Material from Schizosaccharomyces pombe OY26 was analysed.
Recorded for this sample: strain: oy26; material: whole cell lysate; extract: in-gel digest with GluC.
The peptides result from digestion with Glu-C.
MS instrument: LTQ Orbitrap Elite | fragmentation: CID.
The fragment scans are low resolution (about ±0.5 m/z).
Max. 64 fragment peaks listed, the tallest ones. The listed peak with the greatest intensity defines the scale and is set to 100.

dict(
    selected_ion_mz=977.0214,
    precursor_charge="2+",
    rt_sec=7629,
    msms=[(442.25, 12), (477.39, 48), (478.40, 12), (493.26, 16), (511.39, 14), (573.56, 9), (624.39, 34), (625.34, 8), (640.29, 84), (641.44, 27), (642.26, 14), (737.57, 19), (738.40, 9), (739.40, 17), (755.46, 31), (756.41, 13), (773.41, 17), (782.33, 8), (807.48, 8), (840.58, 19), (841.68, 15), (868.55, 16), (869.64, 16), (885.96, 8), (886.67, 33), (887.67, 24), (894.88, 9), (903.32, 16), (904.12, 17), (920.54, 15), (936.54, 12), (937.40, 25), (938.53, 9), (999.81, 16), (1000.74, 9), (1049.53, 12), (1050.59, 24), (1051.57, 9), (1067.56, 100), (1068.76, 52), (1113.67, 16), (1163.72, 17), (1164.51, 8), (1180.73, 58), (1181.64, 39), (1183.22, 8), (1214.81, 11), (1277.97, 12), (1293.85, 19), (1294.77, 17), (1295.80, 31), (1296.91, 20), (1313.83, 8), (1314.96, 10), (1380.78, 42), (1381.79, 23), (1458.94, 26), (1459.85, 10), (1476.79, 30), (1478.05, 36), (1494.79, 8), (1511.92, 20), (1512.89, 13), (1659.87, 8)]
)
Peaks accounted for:
- 477.39: y4
- 640.29: y5 +Y
- 739.40: y6 +V
- 840.58: y7 +T
- 1067.56: y9 +IN
- 1180.73: y10 +I
- 1293.85: y11 +L
- 1380.78: y12 +S
- 1511.92: y13 +M
- 920.54: y16++ +SQL
- 442.25: b4
- 573.56: b5 +M
- 773.41: b7 +SL
- 886.67: b8 +I
- 999.81: b9 +I
- 1113.67: b10 +N
- 1214.81: b11 +T
- 1313.83: b12 +V
- 1476.79: b13 +Y
- 936.54: y8-H2O
- 1050.59: y9-NH3
- 1163.72: y10-NH3
- 1494.79: y13-NH3
- 755.46: b7-H2O
- 869.64: b8-NH3
- 1295.80: b12-H2O
- 1458.94: b13-H2O
- 1659.87: b15-H2O
- 478.40: y4 isotope
- 641.44: y5 isotope
- 887.67: b8 isotope
- 1000.74: b9 isotope
- 1051.57: y9-NH3 isotope
- 1181.64: y10 isotope
- 1294.77: y11 isotope
- 1296.91: b12-H2O isotope
- 1381.79: y12 isotope
- 1512.89: y13 isotope
Proposed peptides:
#1 ISQLMSLIINTVYSNKE, confident, 99%
Modified residues: none
Formula: C86H145N21O28S
Precursor error: -0.3 ppm
Share of listed intensity explained: 70%
Backbone bonds with an ion: 11 of 16
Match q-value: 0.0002
Order not fixed by the main ion series: S2-L4, S14-E17